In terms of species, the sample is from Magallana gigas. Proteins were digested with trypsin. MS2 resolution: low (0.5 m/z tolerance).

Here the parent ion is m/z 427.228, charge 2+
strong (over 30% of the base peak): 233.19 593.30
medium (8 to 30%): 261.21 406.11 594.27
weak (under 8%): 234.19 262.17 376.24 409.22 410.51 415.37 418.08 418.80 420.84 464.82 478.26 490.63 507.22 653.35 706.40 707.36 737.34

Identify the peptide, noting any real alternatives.
FIDMSLK - 99%

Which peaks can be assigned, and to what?
233.19 a2, 261.21 b2, 376.24 b3, 478.26 y4, 507.22 b4, 593.30 y5, 594.27 b5, 706.40 y6